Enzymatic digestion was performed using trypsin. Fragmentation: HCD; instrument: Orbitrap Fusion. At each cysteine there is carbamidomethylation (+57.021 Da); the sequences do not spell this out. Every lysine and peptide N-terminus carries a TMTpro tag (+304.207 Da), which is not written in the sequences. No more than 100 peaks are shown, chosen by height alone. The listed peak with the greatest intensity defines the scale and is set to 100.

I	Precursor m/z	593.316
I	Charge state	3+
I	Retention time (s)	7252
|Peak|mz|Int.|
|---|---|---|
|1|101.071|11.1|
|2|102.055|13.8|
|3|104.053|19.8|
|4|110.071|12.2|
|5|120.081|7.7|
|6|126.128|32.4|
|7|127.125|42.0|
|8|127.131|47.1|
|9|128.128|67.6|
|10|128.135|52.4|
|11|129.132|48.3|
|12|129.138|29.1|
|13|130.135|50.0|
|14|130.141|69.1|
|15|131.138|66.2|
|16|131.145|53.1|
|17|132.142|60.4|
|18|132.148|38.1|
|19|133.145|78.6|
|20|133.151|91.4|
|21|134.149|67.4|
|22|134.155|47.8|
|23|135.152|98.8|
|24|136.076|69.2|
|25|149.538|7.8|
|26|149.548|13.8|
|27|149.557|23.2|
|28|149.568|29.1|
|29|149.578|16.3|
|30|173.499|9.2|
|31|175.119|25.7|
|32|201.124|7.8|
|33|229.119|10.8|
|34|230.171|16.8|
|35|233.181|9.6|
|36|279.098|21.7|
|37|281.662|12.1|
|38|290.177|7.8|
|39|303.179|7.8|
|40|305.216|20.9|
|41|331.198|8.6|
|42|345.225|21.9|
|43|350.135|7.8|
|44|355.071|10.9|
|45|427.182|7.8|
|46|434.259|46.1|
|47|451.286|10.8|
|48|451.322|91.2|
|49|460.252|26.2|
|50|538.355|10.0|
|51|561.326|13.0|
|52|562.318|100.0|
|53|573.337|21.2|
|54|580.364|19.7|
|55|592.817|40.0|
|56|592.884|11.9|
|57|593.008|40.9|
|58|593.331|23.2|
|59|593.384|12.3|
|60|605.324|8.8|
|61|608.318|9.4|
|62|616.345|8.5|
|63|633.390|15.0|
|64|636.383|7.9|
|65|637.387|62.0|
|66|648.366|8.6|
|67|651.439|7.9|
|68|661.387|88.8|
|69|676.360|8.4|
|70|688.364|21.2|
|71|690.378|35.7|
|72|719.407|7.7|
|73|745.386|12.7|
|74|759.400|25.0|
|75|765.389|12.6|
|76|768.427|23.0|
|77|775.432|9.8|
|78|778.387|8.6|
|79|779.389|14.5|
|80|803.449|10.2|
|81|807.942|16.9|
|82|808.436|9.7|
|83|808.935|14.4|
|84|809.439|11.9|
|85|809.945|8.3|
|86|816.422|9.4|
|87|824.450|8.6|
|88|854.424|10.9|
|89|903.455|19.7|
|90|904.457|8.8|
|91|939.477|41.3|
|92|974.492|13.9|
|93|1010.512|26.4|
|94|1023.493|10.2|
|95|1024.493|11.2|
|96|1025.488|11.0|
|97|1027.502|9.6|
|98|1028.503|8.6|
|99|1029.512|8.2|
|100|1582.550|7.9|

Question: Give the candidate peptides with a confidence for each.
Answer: EQVYDAMGEK 0.99

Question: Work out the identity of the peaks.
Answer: 451.322 [y1], 580.364 [y2], 637.387 [y3], 768.427 [y4], 434.259 [b1], 562.318 [b2], 661.387 [b3], 824.450 [b4], 939.477 [b5], 1010.512 [b6], 633.390 [a3], 279.098 [int YD], 350.135 [int YDA], 101.071 [immonium Q], 102.055 [immonium E], 104.053 [immonium M], 136.076 [immonium Y], 305.216 [cleaved tag], 126.128 [tag reporter], 127.125 [tag reporter], 127.131 [tag reporter], 128.128 [tag reporter], 128.135 [tag reporter], 129.132 [tag reporter], 129.138 [tag reporter], 130.135 [tag reporter], 130.141 [tag reporter], 131.138 [tag reporter], 131.145 [tag reporter], 132.142 [tag reporter], 132.148 [tag reporter], 133.145 [tag reporter], 133.151 [tag reporter], 134.149 [tag reporter], 134.155 [tag reporter], 135.152 [tag reporter]
Further peaks fit a co-eluting peptide: AGAGSATLSM(+15.99)AYAGAR (3+, m/z 592.31): 175.119 [y1], 303.179 [y3], 608.318 [y6], 648.366 [b5], 719.407 [b6]